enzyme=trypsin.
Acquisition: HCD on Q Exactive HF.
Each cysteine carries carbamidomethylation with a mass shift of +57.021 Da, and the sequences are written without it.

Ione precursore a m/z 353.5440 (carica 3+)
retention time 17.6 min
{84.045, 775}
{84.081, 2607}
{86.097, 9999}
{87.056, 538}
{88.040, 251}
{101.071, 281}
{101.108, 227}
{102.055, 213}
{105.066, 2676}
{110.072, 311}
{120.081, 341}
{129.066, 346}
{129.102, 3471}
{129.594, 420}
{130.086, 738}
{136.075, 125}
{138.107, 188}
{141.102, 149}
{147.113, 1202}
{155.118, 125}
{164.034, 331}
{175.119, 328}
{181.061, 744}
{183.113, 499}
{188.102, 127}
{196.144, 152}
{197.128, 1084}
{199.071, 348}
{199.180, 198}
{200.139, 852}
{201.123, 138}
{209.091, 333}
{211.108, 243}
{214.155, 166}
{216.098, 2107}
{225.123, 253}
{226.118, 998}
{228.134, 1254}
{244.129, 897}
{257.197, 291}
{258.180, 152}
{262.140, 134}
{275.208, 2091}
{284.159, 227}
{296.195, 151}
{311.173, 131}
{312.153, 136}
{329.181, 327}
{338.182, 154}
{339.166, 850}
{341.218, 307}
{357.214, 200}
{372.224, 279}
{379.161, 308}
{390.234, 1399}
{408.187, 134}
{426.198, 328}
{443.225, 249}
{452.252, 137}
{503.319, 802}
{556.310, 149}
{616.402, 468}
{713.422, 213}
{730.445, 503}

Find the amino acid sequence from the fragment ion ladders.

Precursor (3+) at m/z 353.5440: neutral mass 1057.610 Da.

The y-ion series, read from the C-terminus, with a start of 19.018 (water plus a proton):
y1 147.113: +128.095 = K
y2 275.208: +128.095 = K
y3 390.234: +115.026 = D
y4 503.319: +113.085 = L/I
y5 616.402: +113.083 = L/I
y6 730.445: +114.043 = N
The last y ion falls 328.17 short of MH+, which corresponds to a stretch that the mass alone does not identify

b series read N-terminus first; origin at a proton (1.007):
b2 216.098: +215.091 = a gap that could be N + T, or Q + S
b3 329.181: +113.083 = L/I
b4 443.225: +114.044 = N
b5 556.310: +113.085 = L/I

Combined: [215.091 Da]LNLLDKK. These steps give only the mass of each gap. L stands for leucine or isoleucine, which have the same mass.

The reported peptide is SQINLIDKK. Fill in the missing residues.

215.091 Da is SQ, whose residues add up to 215.091.
The whole peptide comes to 1057.613 Da, against 1057.610 measured.

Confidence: 99%
Matched peaks: 84.045 = immonium Q-NH3, 84.081 = immonium K-NH3, 86.097 = immonium L/I, 87.056 = immonium N, 88.040 = immonium D, 101.071 = immonium Q, 101.108 = immonium K, 129.102 = y1-H2O, 129.594 = y2-NH3++, 130.086 = y1-NH3, 138.107 = y2++, 147.113 = y1, 188.102 = a2, 199.071 = b2-NH3, 200.139 = internal IN-CO, 216.098 = b2, 228.134 = internal IN, 244.129 = internal DK, 257.197 = y2-H2O, 258.180 = y2-NH3, 275.208 = y2, 311.173 = b3-H2O, 312.153 = b3-NH3, 329.181 = b3, 341.218 = internal INL, 357.214 = y6-NH3++, 372.224 = y3-H2O, 390.234 = y3, 426.198 = b4-NH3, 443.225 = b4, 503.319 = y4, 556.310 = b5, 616.402 = y5, 713.422 = y6-NH3, 730.445 = y6